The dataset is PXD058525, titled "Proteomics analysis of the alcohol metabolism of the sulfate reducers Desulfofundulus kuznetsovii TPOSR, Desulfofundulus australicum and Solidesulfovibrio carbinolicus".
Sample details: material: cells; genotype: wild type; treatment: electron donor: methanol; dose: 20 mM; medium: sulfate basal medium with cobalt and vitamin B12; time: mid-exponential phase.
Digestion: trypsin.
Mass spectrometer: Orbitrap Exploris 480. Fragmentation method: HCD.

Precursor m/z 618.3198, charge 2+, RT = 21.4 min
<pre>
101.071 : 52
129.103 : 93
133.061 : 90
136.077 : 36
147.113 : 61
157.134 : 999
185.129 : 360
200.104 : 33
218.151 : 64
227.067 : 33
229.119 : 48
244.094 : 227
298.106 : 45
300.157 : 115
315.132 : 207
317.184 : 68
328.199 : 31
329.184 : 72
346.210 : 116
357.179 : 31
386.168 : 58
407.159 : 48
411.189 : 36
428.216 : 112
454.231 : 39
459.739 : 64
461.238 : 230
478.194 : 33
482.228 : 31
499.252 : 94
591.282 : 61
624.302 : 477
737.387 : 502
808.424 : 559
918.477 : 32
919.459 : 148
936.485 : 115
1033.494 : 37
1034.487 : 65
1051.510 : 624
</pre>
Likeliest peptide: AIDQALYDQAK [0.99]
Modified residues: none; Elemental formula: C54H86N14O19; Theoretical neutral mass: 1234.6194 Da; Intensity explained: 94%; Backbone bonds with an ion: 9 of 10; Neutral mass: 1234.625 Da; Stretches of unproven order: A1-I2
Matched peaks: 147.113 [y1] | 218.151 [y2] | 346.210 [y3] | 461.238 [y4] | 624.302 [y5] | 737.387 [y6] | 808.424 [y7] | 936.485 [y8] | 1051.510 [y9] | 185.129 [b2] | 300.157 [b3] | 428.216 [b4] | 499.252 [b5] | 129.103 [y1-H2O] | 328.199 [y3-H2O] | 329.184 [y3-NH3] | 918.477 [y8-H2O] | 919.459 [y8-NH3] | 459.739 [y8-H2O 2+] | 1033.494 [y9-H2O] | 1034.487 [y9-NH3] | 411.189 [b4-NH3] | 482.228 [b5-NH3] | 157.134 [a2] | 200.104 [internal QA] | 229.119 [internal ID] | 244.094 [internal DQ] | 315.132 [internal DQA] | 357.179 [internal IDQ] | 407.159 [internal YDQ] | 478.194 [internal YDQA] | 101.071 [imm(Q)] | 136.077 [imm(Y)]